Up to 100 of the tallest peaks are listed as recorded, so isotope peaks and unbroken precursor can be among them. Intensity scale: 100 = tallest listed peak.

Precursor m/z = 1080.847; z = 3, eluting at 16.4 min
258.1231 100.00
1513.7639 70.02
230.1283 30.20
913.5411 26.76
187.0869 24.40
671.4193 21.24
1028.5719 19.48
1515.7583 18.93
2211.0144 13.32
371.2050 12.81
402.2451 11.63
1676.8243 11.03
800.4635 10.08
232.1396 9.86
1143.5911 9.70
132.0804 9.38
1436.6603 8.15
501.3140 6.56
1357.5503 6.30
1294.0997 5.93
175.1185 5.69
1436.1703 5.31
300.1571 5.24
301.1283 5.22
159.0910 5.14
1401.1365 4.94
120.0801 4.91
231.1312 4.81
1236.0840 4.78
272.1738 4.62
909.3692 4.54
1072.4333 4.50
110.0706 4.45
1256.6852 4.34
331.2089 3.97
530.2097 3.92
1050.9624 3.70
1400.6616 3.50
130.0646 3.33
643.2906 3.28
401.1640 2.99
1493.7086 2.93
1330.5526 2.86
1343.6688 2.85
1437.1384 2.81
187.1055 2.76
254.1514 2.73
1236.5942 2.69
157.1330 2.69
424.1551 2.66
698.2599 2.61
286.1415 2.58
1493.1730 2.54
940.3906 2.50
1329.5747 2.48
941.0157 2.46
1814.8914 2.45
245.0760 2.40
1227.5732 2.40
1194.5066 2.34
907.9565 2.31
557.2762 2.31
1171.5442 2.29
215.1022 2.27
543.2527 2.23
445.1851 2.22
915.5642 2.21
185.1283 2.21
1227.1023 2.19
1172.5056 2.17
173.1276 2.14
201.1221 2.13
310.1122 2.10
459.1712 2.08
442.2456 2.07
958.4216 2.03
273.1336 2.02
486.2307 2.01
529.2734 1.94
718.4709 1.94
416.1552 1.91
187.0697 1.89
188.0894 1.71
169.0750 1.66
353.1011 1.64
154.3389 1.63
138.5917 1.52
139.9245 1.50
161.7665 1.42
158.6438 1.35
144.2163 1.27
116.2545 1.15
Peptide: AWIADVDEIQNGDHYPC[Carbamidomethyl]LDDLEGLVAVGR
Chance of being right: 0.99
Not ruled out: none
Modified residues: carbamidomethylation on C17
Elemental formula: C141H214N38O48S
Monoisotopic mass: 3239.5193 Da
Cleavages seen: 17 of 28
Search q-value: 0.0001
Measured neutral mass: 3239.519 Da
Peak assignments: H immonium 110.0706, int(IA-CO) 157.1330, W immonium 159.0910, y1 175.1185, int(IA) 185.1283, int(AD) 187.0697, int(DV-CO) 187.1055, int(DV) 215.1022, a2 230.1283, a2 iso1 231.1312, y2 232.1396, int(DE) 245.0760, b2 258.1231, int(HY-CO) 273.1336, int(ADV) 286.1415, int(IAD) 300.1571, int(HY) 301.1283, int(GDH) 310.1122, y3 331.2089, b3 371.2050, int(ADVD) 401.1640, y4 402.2451, int(DHY) 416.1552, int(NGDH) 424.1551, b4 442.2456, int(DVDE) 459.1712, int(WIAD) 486.2307, y5 501.3140, a5 529.2734, b5 557.2762, y7 671.4193, y8 800.4635, y9 913.5411, y10 1028.5719, y11 1143.5911, y12 1256.6852, y14 1513.7639, y15 1676.8243, y20-NH3 2211.0144

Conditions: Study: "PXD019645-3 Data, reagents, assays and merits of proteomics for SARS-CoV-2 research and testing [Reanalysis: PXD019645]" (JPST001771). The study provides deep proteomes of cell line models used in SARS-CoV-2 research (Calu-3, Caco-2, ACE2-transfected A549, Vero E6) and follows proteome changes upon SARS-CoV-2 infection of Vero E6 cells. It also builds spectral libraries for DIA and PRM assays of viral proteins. Experimental condition: material: cells. Cleavage enzyme: trypsin. MS/MS acquired on Orbitrap Fusion Lumos.